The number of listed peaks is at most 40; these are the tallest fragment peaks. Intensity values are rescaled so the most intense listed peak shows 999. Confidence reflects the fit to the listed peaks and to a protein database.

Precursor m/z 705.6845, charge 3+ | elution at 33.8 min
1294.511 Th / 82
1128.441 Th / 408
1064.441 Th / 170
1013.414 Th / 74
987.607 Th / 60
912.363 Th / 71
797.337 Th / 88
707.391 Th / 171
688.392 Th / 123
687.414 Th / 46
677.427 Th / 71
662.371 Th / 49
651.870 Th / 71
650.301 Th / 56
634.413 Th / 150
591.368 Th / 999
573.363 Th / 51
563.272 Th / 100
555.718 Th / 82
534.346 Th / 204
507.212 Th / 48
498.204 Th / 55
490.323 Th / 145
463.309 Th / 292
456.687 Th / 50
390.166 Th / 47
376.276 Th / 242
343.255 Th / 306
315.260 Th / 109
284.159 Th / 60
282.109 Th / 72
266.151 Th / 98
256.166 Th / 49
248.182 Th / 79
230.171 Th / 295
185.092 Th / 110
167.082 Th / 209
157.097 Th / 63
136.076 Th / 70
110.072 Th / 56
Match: [TMT6plex]-MSDSM[Oxidation]DTDPSVLGASK[TMT6plex]
Confidence: 0.98
Also possible: none in contention
Modified residues: a TMT 6/10/11-plex tag on the N-terminus, oxidation on M5 and a TMT 6/10/11-plex tag on K16
Elemental formula: C81[13C]8H149N19[15N]2O33S2
Theoretical neutral mass: 2114.0277 Da
Error: +1.9 ppm
Intensity explained: 67%
Assignments:
  157.10 int(PS-CO)
  167.08 int(PS-H2O)
  185.09 int(PS)
  230.17 cleaved tag
  266.15 int(PSV-H2O)
  284.16 int(PSV)
  376.28 y1
  463.31 y2
  534.35 y3
  563.27 b3
  573.36 y4-H2O
  591.37 y4
  650.30 b4
  797.34 b5
  912.36 b6
  987.61 y8
  1013.41 b7
  1064.44 b8-CH4SO
  1128.44 b8
  1294.51 b10-H2O

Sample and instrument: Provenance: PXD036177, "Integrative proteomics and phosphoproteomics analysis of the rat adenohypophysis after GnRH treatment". The sample material stems from Rattus norvegicus. Recorded for this sample: material: adenohypophysis; multiplexed conditions: negative control and GnRH (gonadorelin) treated. The proteins underwent trypsin digestion. The instrument in this experiment was Q Exactive HF; ions were fragmented by HCD.